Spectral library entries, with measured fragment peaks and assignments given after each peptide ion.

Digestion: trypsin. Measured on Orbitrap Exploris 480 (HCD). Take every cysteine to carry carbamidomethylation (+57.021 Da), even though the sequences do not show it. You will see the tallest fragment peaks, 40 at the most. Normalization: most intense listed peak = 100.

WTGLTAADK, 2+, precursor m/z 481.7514
```
102.05/8
110.07/10
120.08/18
129.10/32 <y1-H2O+>
130.07/43
130.08/10 <y1-NH3+>
131.08/8 <int. TG-CO>
132.08/23
136.08/60
147.11/24 <y1+>
159.08/8 <int. TG>
159.09/100 <immonium W>
170.06/28
170.10/7
175.12/7
201.12/10
215.12/7
216.11/7
226.12/7
242.13/10
243.11/8
260.14/14 <a2+>
262.14/19 <y2+>
271.11/17
288.13/11 <b2+>
300.12/15
328.13/7
333.18/18 <y3+>
404.21/21 <y4+>
459.24/12
473.24/19 <parent-NH3++>
505.26/25 <y5+>
542.29/7
571.32/8
607.33/10
618.35/15 <y6+>
675.37/79 <y7+>
776.41/58 <y8+>
786.41/12
816.42/7
```
Estimated probability: 0.99

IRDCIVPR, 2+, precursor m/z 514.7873
```
129.10/96
130.09/12
136.08/25
147.11/23
171.11/12
175.12/54 <y1+>
185.16/13
199.11/21
200.14/78
226.12/12
227.10/16
228.13/58
253.17/18 <b2-NH3+>
255.14/30 <y2-NH3+>
272.17/22 <y2+>
288.20/14
327.20/22
329.19/24
385.22/13 <b3+>
401.74/33
463.28/17
506.27/26 <parent-NH3++>
506.79/32
575.29/17
594.27/27
602.36/29
644.36/19 <y5+>
658.33/13 <b5+>
674.36/21
703.41/100
715.83/23
729.41/15 <a6+>
757.40/39 <b6+>
759.38/39 <y6+>
787.45/21
802.48/91
803.40/51
898.46/15 <y7-NH3+>
901.49/27
932.44/33
```
Estimated probability: 0.90
Alternative assignments: LRDCIVPR (confidence 0.10)

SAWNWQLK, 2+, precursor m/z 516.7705
```
129.10/14 <y1-H2O+>
130.07/10
130.09/6 <y1-NH3+>
131.08/59 <a2+>
144.08/100
147.11/17 <y1+>
159.08/20 <b2+>
159.09/65 <immonium W>
170.06/10
171.09/23
175.12/11
182.06/11
182.13/11
183.11/9
187.09/8
200.14/22
210.12/13
228.13/15
253.10/7
260.20/8 <y2+>
261.15/8
268.11/10
301.13/10
323.21/7
345.68/11
346.18/19
388.25/7 <y3+>
415.22/13
507.28/17
574.34/17 <y4+>
576.30/12
688.38/32 <y5+>
690.36/27
691.36/56
762.37/10
803.45/8
804.44/24
833.41/11
871.40/7
874.46/34 <y6+>
```
Estimated probability: 0.90

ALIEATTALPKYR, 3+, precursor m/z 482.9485
```
102.05/21 <immonium E>
110.07/64
120.08/47
129.10/68
130.09/25
136.08/74 <immonium Y>
147.11/54
157.13/74 <a2+>
169.13/20
171.15/100
173.13/36
175.12/18 <y1+>
185.13/33 <b2+>
199.14/37
201.12/27
207.11/32
209.10/42
215.14/31
233.13/53
243.13/28
315.20/53
450.26/30
510.80/27 <y9++>
563.33/53 <y4+>
565.28/25
566.31/19 <y10-H2O++>
575.32/31 <y10++>
635.35/18
650.32/42
676.42/18 <y5+>
703.40/55
729.38/30
747.42/28
756.43/25
764.39/36
765.40/93
827.46/28
848.50/23 <y7+>
865.45/24
1020.58/21 <y9+>
```
Estimated probability: 0.99